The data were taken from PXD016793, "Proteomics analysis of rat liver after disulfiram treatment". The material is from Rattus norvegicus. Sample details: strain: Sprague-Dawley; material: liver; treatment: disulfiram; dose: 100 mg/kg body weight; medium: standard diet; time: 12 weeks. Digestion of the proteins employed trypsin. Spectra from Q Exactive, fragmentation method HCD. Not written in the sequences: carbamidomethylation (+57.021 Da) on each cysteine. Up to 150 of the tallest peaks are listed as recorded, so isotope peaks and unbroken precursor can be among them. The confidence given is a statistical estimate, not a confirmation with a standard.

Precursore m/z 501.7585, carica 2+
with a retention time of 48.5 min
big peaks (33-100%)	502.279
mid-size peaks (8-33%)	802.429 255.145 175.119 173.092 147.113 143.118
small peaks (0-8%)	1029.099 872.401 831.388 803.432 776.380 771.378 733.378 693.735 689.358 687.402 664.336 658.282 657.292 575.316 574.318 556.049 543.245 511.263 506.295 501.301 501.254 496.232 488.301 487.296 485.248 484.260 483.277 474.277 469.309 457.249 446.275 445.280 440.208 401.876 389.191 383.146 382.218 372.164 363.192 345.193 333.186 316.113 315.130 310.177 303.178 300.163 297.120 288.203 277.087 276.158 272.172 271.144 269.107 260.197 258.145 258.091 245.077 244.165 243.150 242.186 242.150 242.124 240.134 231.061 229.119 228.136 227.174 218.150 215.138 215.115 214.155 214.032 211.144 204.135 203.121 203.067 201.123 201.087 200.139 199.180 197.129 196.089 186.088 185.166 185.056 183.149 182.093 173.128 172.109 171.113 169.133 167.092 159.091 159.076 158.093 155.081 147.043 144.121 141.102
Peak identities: y1 (147.113), y2 (260.197), y4 (445.280), y5 (574.318), y6 (687.402), y7 (802.429), b2 (201.087), b3 (316.113), y2-H2O (242.186), a2 (173.092), EGQ-H2O internal (297.120), EGQ internal (315.130), y7+i (803.432)
Candidate peptides:
* AEDLEGQIK (confidence 99%)
Molecular formula: C42H71N11O17
Monoisotopic mass: 1001.5029 Da
Mass error: -0.5 ppm
Intensity explained: 20%
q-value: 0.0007
Source protein: Early endosome antigen 1 (Eea1, A0A8I6AIN6)
Location: 872-880
Taxon: Rattus norvegicus
Order not shown by the fragments: A1-E2, G6-Q7